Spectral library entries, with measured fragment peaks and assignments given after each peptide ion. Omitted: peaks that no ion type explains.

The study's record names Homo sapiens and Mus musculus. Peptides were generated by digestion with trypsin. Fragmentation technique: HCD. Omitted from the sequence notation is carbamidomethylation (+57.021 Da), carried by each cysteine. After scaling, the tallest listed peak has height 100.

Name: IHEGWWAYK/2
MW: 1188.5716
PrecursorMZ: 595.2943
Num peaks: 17
110.071 50 Imm-H
129.102 34 y1-H2O
130.086 25 y1-NH3
136.075 100 Imm-Y
147.113 40 y1
159.092 5 Imm-W
223.156 5 a2
251.150 18 b2
310.175 10 y2
380.194 6 b3
381.214 5 y3
538.750 42 y8 2+
567.295 6 y4
753.366 5 y5
809.383 5 b6
810.396 14 y6
939.442 29 y7
Confidence in the match: almost certain

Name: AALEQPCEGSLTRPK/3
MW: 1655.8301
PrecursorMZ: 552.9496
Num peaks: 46
115.086 40 a2
129.102 3 y1-H2O
133.043 5 Imm-C(cam)
143.081 28 b2
147.112 2 y1
157.133 10 internal AL-CO
185.129 6 internal AL
215.139 15 internal LT
226.119 2 internal QP
230.097 5 internal PC-CO
240.097 11 internal EQ-H2O
243.133 16 internal LE
244.166 10 y2
256.165 10 b3
258.089 7 internal PC
258.110 6 internal EQ
290.080 2 internal CE
314.171 4 internal ALE
369.123 6 internal PCE-H2O
371.192 7 internal LEQ
379.728 2 y7 2+
385.208 5 b4
387.133 9 internal PCE
400.267 4 y3
444.155 3 internal PCEG
444.249 2 y8 2+
501.312 13 y4
505.593 3 y13 3+
513.262 3 b5
524.266 9 y9 2+
563.785 14 y10-H2O 2+
572.792 100 y10 2+
614.400 9 y5
627.815 38 y11-H2O 2+
628.310 52 y11-NH3 2+
636.821 8 y11 2+
692.337 12 y12-H2O 2+
701.343 14 y12 2+
741.427 3 y7-NH3
757.884 18 y13 2+
758.453 33 y7
793.399 6 y14 2+
869.483 4 y8-H2O
887.493 24 y8
1047.526 13 y9
1144.575 62 y10
Confidence in the match: almost certain

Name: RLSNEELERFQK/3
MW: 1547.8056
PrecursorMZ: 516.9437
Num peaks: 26
112.087 5 Imm-R-NH3
120.081 26 Imm-F
129.102 100 y1-H2O
130.086 28 y1-NH3
147.113 40 y1
258.145 7 y2-NH3
357.224 7 b3
410.737 5 y6 2+
471.268 30 b4
510.937 6 prec-H2O 3+
511.269 21 prec-NH3 3+
564.295 22 b9 2+
572.317 9 a5
578.335 6 y4
600.310 39 b5
687.861 15 y11-H2O 2+
688.359 18 y11-H2O 2+ 13C
693.345 8 b11-NH3 2+
701.357 9 a6
701.856 33 b11 2+
707.385 20 y5
712.333 5 b6-NH3
729.350 31 b6
803.436 12 y6-NH3
820.471 23 y6
949.513 8 y7
Confidence in the match: almost certain

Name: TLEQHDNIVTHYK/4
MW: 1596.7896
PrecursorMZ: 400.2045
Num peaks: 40
110.071 34 Imm-H
129.102 12 y1-H2O
130.086 6 y1-NH3
136.076 6 Imm-Y
147.112 11 y1
187.144 100 a2
197.128 6 b2-H2O
211.118 3 internal TH-CO
215.139 18 b2
221.103 3 internal TH-H2O
224.120 3 y3 2+
239.114 19 internal TH
243.133 2 internal LE
253.093 3 internal HD
273.134 4 internal HY-CO
274.645 6 y4 2+
292.168 3 y7 3+
301.129 6 internal HY
310.176 21 y2
320.171 3 internal VTH-H2O
324.180 5 y5 2+
338.181 6 internal VTH
367.136 5 internal HDN
377.156 2 internal EQH-H2O
395.166 3 internal EQH
402.175 12 internal THY
447.234 18 y3
480.218 2 internal HDNI
501.246 4 internal VTHY
510.191 2 internal EQHD
530.274 3 y4-H2O
548.282 40 y4
563.789 8 y9 2+
619.299 6 y10-NH3 2+
629.337 3 y5-H2O
647.351 30 y5
683.333 6 y11-H2O 2+
760.438 2 y6
838.364 4 b7
989.504 5 y8
Confidence in the match: almost certain

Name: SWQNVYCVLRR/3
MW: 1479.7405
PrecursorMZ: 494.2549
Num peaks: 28
112.087 2 Imm-R-NH3
136.075 7 Imm-Y
159.091 10 Imm-W
175.119 14 y1
186.123 4 internal NV-CO
214.118 2 internal NV
243.109 4 internal QN
246.123 43 a2
256.107 1 b2-H2O
274.118 15 b2
342.177 2 internal QNV
352.205 3 y5 2+
425.222 1 y6-NH3 2+
427.277 2 y3-NH3
433.736 10 y6 2+
483.270 8 y7 2+
526.346 3 y4-NH3
531.778 3 y8-NH3 2+
540.291 37 y8 2+
595.808 38 y9-NH3 2+
604.321 100 y9 2+
686.376 7 y5-NH3
697.359 5 y10 2+
703.402 2 y5
849.438 9 y6-NH3
866.461 3 y6
948.507 2 y7-NH3
1062.543 1 y8-NH3
Confidence in the match: almost certain